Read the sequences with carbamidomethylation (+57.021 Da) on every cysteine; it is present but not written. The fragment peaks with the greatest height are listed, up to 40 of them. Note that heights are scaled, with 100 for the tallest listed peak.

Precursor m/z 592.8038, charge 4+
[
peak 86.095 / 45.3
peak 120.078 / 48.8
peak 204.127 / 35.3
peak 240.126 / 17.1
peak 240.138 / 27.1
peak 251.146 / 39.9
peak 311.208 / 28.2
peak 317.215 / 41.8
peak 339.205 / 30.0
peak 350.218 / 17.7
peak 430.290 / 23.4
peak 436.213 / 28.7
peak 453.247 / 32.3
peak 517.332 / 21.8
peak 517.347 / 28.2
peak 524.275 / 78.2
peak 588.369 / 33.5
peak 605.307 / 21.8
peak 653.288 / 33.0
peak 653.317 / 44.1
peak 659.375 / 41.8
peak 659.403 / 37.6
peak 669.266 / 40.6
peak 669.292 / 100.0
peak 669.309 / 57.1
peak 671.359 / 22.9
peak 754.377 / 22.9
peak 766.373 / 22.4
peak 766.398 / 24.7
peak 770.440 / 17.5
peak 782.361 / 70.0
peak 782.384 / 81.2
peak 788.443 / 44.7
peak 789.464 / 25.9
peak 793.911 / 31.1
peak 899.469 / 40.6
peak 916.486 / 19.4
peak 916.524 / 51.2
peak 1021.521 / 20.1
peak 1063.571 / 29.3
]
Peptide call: HLVM(ox)GDIPAAVNAFQEAASLLGK, probability 0.99
Modifications: oxidation on M4; Monoisotopic mass: 2367.2257 Da; Mass error: -16.7 ppm; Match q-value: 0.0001; Source protein: Nuclear autoantigenic sperm protein (NASP, P49321); Residues: 53-75; Residues whose order the peaks leave open: H1-L2, M4-D6, P8-A10, V11-A13, S19-L20, L21-K23
Peak identities: 782.38 [b7]; 669.31 [b6]; 916.52 [y9]; 120.08 [immonium F]; 86.10 [immonium L/I]; 788.44 [y8]; 317.22 [y3]; 899.47 [y9-NH3]; 251.15 [b2]; 659.40 [y7]; 588.37 [y6]; 453.25 [internal PAAVN]; 1063.57 [y10]; 517.33 [y5]; 1021.52 [b10]; 350.22 [b3]; 770.44 [y8-H2O]; 240.13 [b4-H2O++]

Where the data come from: Taxonomy: Homo sapiens. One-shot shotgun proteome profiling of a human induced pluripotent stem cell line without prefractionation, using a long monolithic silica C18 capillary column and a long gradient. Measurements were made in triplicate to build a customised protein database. Tryptic digest of 4 µg cell lysate injected directly onto a 2 m, 100 µm i.d. monolithic silica C18 capillary column; 8 h gradient at 500 nL/min; TripleTOF 5600. Recorded for this sample: strain: 201B7 induced pluripotent stem cell line (passage 32); material: cell lysate tryptic digest. Cleaved with trypsin. Instrument for these spectra: TripleTOF 5600.